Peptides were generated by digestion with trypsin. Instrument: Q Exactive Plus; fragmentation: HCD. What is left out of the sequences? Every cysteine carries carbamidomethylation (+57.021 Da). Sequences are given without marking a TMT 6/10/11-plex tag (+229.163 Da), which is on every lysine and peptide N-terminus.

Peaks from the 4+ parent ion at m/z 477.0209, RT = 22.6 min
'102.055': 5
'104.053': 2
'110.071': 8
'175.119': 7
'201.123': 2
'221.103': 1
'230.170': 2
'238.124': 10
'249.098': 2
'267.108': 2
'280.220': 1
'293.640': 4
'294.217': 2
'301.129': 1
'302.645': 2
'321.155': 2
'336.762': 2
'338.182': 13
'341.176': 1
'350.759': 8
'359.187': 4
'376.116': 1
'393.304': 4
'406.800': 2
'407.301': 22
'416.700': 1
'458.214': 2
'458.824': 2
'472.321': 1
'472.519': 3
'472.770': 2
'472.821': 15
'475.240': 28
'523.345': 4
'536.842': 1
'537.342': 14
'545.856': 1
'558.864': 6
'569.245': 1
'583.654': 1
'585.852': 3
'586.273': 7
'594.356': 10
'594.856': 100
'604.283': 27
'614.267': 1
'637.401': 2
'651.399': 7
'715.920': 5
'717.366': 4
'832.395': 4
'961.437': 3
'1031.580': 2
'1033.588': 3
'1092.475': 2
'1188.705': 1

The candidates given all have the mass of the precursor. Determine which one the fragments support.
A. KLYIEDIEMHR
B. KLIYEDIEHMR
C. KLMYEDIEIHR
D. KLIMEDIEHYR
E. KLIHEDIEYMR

The peptide is KLIMEDIEHYR (D).

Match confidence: 0.99
Peak annotations:
| m/z | ion |
|---|---|
| 175.119 | y1 |
| 338.182 | y2 |
| 475.240 | y3 |
| 238.124 | y3++ |
| 604.283 | y4 |
| 302.645 | y4++ |
| 717.366 | y5 |
| 359.187 | y5++ |
| 832.395 | y6 |
| 416.700 | y6++ |
| 961.437 | y7 |
| 1092.475 | y8 |
| 294.217 | b1++ |
| 350.759 | b2++ |
| 407.301 | b3++ |
| 472.821 | b4++ |
| 537.342 | b5++ |
| 1188.705 | b6 |
| 594.856 | b6++ |
| 651.399 | b7++ |
| 715.920 | b8++ |
| 458.214 | y3-NH3 |
| 586.273 | y4-H2O |
| 293.640 | y4-H2O++ |
| 585.852 | b6-H2O++ |
| 472.519 | parent-H2O++++ |
| 249.098 | EH-H2O internal |
| 267.108 | EH internal |
| 301.129 | HY internal |
| 376.116 | MED internal |
| 102.055 | E immonium |
| 104.053 | M immonium |
| 110.071 | H immonium |
| 230.170 | intact tag |
| 472.770 | parent-H2O++++ isotope |